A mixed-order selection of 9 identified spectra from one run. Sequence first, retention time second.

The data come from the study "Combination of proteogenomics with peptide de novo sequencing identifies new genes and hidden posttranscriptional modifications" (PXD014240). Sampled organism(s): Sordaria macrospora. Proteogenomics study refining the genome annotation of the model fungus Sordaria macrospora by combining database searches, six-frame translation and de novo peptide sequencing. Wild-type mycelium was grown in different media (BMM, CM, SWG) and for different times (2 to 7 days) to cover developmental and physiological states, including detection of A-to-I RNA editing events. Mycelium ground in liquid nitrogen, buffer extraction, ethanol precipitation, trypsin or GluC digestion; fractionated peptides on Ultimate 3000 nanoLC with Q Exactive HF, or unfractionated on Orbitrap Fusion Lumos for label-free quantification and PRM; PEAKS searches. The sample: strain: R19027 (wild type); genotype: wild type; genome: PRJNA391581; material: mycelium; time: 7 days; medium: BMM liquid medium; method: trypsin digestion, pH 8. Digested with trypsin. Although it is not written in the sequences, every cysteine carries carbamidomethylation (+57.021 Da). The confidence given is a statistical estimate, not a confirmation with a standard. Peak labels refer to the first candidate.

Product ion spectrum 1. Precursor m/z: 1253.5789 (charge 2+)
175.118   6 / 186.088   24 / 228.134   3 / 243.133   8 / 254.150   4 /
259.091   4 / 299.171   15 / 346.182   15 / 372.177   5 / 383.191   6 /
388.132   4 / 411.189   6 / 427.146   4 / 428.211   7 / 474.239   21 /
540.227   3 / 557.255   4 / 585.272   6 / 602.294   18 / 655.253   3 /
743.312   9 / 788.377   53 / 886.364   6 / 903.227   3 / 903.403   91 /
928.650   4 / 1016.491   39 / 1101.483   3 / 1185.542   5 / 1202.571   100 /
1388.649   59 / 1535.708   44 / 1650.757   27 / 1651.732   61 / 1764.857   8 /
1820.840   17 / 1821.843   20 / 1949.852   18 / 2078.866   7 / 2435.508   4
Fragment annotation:
  175.118 y1
  346.182 y3
  474.239 y4
  602.294 y5
  788.377 y6
  903.403 y7
  1016.491 y8
  1202.571 y9
  1388.649 y10
  1535.708 y11
  1650.757 y12
  1820.840 y14
  186.088 b2
  299.171 b3
  428.211 b4
  557.255 b5
  743.312 b7
  585.272 y5-NH3
  886.364 y7-NH3
  1185.542 y9-NH3
  411.189 b4-NH3
  540.227 b5-NH3
  1101.483 b10-NH3
  228.134 internal NL
  243.133 internal LE
  259.091 internal EE
  372.177 internal LEE
  388.132 internal EEE
  1821.843 y14+i
Ranking:
#1 ANLEEEGIDFWWIDWQQGNR (confidence 0.99)
RT: 103.0 min

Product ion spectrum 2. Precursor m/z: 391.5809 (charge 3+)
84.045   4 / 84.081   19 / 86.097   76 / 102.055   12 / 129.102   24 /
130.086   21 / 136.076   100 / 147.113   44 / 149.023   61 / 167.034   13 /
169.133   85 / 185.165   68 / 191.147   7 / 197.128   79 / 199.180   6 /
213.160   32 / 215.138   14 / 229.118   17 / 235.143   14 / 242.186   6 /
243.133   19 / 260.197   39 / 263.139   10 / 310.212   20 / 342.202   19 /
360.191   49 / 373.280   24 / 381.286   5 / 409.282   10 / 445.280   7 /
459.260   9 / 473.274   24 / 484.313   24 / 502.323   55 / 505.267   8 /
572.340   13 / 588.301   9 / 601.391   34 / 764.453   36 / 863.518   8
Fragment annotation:
  147.113 y1
  260.197 y2
  373.280 y3
  502.323 y4
  601.391 y5
  764.453 y6
  863.518 y7
  213.160 b2
  310.212 b3
  409.282 b4
  572.340 b5
  129.102 y1-H2O
  130.086 y1-NH3
  242.186 y2-H2O
  484.313 y4-H2O
  185.165 a2
  381.286 a4
  169.133 internal VP-CO
  197.128 internal VP
  215.138 internal EL-CO
  229.118 internal VE
  235.143 internal VY-CO
  243.133 internal EL
  263.139 internal VY
  342.202 internal VEL
  360.191 internal PVY
  459.260 internal VPVY
  505.267 internal YVEL
  588.301 internal PVYVE
  84.045 Imm-E-H2O
  84.081 Imm-K-NH3
  86.097 Imm-L/I
  102.055 Imm-E
  136.076 Imm-Y
Ranking:
#1 LVPVYVELLK (confidence 0.99)
RT: 74.4 min

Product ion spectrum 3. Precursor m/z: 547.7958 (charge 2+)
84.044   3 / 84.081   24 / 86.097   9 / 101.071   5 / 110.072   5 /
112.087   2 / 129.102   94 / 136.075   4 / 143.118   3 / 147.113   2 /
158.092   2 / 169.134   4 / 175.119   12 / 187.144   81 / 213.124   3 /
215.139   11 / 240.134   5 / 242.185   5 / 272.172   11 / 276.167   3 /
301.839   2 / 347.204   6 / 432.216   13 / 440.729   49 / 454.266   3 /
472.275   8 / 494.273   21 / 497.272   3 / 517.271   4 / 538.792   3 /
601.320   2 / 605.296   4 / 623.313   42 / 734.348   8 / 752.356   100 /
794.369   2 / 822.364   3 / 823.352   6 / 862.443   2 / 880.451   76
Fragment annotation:
  175.119 y1
  276.167 y2
  347.204 y3
  494.273 y4
  623.313 y5
  752.356 y6
  880.451 y7
  440.729 y7(2+)
  497.272 y8(2+)
  215.139 b2
  472.275 b4
  601.320 b5
  158.092 y1-NH3
  734.348 y6-H2O
  862.443 y7-H2O
  432.216 y7-NH3(2+)
  454.266 b4-H2O
  187.144 a2
  538.792 parent-H2O(2+)
  242.185 internal LK
  84.044 Imm-E-H2O
  84.081 Imm-K-NH3
  86.097 Imm-L/I
  112.087 Imm-R-NH3
Ranking:
#1 TLKEEFATR (confidence 0.99)
RT: 12.5 min

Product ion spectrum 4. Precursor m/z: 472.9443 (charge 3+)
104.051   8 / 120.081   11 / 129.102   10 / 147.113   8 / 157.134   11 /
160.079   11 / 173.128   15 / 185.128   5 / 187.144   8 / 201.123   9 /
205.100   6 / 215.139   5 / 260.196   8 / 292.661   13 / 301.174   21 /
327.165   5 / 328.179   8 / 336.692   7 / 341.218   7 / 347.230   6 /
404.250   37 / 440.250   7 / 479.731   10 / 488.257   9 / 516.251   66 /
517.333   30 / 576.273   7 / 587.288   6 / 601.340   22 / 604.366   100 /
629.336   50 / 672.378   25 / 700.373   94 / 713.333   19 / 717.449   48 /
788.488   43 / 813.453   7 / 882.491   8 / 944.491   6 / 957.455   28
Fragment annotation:
  147.113 y1
  260.196 y2
  347.230 y3
  404.250 y4
  517.333 y5
  604.366 y6
  717.449 y7
  788.488 y8
  516.251 b5
  629.336 b6
  700.373 b7
  813.453 b8
  129.102 y1-H2O
  488.257 a5
  601.340 a6
  672.378 a7
  157.134 internal LA-CO
  173.128 internal LS-CO
  185.128 internal LA
  201.123 internal LS
Ranking:
#1 SRSQGLALSLGSLK (confidence 0.99)
RT: 42.9 min

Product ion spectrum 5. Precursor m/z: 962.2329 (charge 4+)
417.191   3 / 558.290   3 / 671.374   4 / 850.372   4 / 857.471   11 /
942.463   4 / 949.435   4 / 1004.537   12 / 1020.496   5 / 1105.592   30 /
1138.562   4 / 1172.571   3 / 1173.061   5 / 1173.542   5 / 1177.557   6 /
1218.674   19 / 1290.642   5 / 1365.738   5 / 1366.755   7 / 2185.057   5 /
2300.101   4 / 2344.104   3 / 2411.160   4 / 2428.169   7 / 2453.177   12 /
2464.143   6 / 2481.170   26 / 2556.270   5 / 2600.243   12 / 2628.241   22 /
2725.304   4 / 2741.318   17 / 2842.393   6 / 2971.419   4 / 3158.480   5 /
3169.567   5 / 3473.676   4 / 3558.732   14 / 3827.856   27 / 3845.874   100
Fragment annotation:
  558.290 y5
  671.374 y6
  857.471 y8
  1004.537 y9
  1105.592 y10
  1218.674 y11
  1365.738 y12
  2185.057 y19
  2300.101 y20
  2428.169 y21
  2556.270 y22
  3558.732 y31
  850.372 b7
  949.435 b8
  1177.557 b10
  1290.642 b11
  2344.104 b20
  1172.571 b20(2+)
  2481.170 b21
  2628.241 b22
  2741.318 b23
  2842.393 b24
  3473.676 b30
  2411.160 y21-NH3
  417.191 b3-H2O
  2464.143 b21-NH3
  2971.419 b25-H2O
  3158.480 b27-NH3
  2453.177 a21
  2600.243 a22
  3845.874 parent
Ranking:
#1 WTFKDGDVVELKQDEHSSLEHFITFSVINAEPK (confidence 0.99)
RT: 76.0 min

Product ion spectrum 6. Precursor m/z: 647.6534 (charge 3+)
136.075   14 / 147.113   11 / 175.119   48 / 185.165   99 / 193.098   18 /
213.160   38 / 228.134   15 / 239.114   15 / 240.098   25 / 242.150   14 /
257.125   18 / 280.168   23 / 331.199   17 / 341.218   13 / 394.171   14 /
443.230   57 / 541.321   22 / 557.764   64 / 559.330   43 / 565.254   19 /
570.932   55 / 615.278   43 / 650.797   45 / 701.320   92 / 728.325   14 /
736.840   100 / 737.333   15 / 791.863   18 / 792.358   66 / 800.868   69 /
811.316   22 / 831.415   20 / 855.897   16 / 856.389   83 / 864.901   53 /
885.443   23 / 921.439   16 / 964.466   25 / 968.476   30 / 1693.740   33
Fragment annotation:
  175.119 y1
  559.330 y4
  280.168 y4(2+)
  443.230 y7(2+)
  557.764 y9(2+)
  615.278 y10(2+)
  650.797 y11(2+)
  701.320 y12(2+)
  736.840 y13(2+)
  800.868 y14(2+)
  864.901 y15(2+)
  921.439 y16(2+)
  213.160 b2
  341.218 b3
  541.321 y4-H2O
  728.325 y13-NH3(2+)
  791.863 y14-H2O(2+)
  792.358 y14-NH3(2+)
  855.897 y15-H2O(2+)
  856.389 y15-NH3(2+)
  185.165 a2
  242.150 internal LQ
  257.125 internal QQ
Ranking:
#1 VLQQATADNDNPDIRDR (confidence 0.99)
RT: 19.9 min

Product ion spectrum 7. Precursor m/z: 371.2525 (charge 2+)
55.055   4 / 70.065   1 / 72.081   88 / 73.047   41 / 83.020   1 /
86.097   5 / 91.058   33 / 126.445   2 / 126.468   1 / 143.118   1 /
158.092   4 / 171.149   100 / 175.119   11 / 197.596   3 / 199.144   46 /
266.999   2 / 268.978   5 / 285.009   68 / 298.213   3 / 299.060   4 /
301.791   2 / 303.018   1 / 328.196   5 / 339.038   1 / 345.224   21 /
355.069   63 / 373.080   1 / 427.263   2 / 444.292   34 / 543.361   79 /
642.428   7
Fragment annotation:
  175.119 y1
  345.224 y3
  444.292 y4
  543.361 y5
  642.428 y6
  199.144 b2
  298.213 b3
  158.092 y1-NH3
  328.196 y3-NH3
  427.263 y4-NH3
  171.149 a2
  72.081 Imm-V
  86.097 Imm-L/I
Ranking:
#1 VVVVGIR (confidence 0.99)
RT: 30.1 min

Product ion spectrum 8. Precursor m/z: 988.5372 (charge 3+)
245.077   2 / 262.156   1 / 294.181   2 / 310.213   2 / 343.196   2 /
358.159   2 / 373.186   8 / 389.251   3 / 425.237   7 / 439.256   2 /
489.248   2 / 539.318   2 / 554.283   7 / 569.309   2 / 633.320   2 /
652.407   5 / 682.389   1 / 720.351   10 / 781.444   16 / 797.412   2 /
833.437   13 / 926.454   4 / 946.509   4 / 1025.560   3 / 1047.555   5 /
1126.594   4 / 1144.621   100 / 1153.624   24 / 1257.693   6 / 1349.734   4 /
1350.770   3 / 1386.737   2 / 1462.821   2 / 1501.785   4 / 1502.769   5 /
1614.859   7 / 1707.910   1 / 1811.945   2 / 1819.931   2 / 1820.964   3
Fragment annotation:
  389.251 y3
  633.320 y5
  720.351 y6
  833.437 y7
  946.509 y8
  1047.555 y9
  1144.621 y10
  1257.693 y11
  1386.737 y12
  1501.785 y13
  1614.859 y14
  343.196 b3
  539.318 b5
  652.407 b6
  781.444 b7
  1025.560 b9
  1153.624 b10
  1349.734 b12
  1462.821 b13
  1126.594 y10-H2O
  245.077 internal DE
  310.213 internal PVL
  358.159 internal IDE
  373.186 internal PFQ
  425.237 internal DPVL
  439.256 internal PVLE
  554.283 internal PVIDE
  569.309 internal PFQPV
  682.389 internal PFQPVI
Ranking:
#1 KVDPVLEPFQPVIDEIPTILSEDTLR (confidence 0.99)
RT: 110.3 min

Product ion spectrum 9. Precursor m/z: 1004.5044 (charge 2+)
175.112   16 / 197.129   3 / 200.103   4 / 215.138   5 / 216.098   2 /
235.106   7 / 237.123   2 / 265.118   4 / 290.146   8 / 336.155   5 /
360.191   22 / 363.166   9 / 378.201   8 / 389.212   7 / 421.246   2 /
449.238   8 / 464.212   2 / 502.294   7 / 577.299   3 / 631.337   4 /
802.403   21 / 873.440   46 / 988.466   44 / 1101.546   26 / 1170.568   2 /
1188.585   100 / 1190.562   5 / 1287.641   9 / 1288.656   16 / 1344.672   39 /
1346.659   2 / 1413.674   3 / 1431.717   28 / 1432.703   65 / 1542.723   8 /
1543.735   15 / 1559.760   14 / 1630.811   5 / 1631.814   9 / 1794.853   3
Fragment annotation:
  290.146 y2
  389.212 y3
  502.294 y4
  631.337 y5
  802.403 y7
  873.440 y8
  988.466 y9
  1101.546 y10
  1188.585 y11
  1287.641 y12
  1344.672 y13
  1431.717 y14
  1559.760 y15
  1630.811 y16
  215.138 b2
  378.201 b3
  449.238 b4
  577.299 b5
  1170.568 y11-H2O
  1413.674 y14-H2O
  1542.723 y15-NH3
  197.129 b2-H2O
  360.191 b3-H2O
  421.246 a4
  200.103 internal AQ
  216.098 internal QS
  235.106 internal YA
  237.123 internal TY-CO
  265.118 internal TY
  336.155 internal TYA
  363.166 internal YAQ
  464.212 internal TYAQ
  1543.735 y15-NH3+i
  1631.814 y16+i
Ranking:
#1 LTYAQSGVSIDAGNELVDR (confidence 0.99)
RT: 56.8 min